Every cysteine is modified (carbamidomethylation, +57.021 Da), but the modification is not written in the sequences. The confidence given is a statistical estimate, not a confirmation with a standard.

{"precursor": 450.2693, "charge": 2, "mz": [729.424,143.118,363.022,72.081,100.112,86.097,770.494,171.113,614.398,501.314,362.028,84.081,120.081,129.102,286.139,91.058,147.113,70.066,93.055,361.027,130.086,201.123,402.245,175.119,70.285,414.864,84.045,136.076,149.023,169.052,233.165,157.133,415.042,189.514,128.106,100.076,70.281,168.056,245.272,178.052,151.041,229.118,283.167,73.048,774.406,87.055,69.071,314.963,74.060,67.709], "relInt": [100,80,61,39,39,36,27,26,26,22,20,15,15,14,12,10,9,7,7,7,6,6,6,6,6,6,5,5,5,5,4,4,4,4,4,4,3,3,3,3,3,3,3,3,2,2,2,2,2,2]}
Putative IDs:
* AVDIVNLR (confidence 99%)
Mods: none
Formula: C39H70N12O12
Share of listed intensity explained: 53%
Backbone bonds with an ion: 5 of 7
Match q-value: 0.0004
Order not fixed by the main ion series: A1-V2, N6-L7
Annotation:
m/z 729.424: y6
m/z 143.118: a2
m/z 72.081: immonium V
m/z 86.097: immonium L/I
m/z 171.113: b2
m/z 614.398: y5
m/z 501.314: y4
m/z 286.139: b3
m/z 201.123: int(DI-CO)
m/z 402.245: y3
m/z 175.119: y1
m/z 229.118: int(DI)
m/z 87.055: immonium N

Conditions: The material is from Flavobacterium johnsoniae. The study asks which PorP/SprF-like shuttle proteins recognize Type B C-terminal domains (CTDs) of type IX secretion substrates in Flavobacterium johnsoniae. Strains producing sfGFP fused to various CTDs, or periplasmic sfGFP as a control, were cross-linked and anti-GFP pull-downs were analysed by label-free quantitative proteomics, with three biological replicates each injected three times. The sample: strain: CJ1827 (streptomycin-resistant derivative of ATCC 17061); material: cell lysate; medium: Casitone Yeast Extract (CYE); extract: anti-GFP co-immunoprecipitation after DSSO cross-linking. Digest: trypsin. Instrument | Q Exactive Plus. These are deconvoluted peaks, so an ion of higher charge, the precursor included, can appear at its 1+ m/z.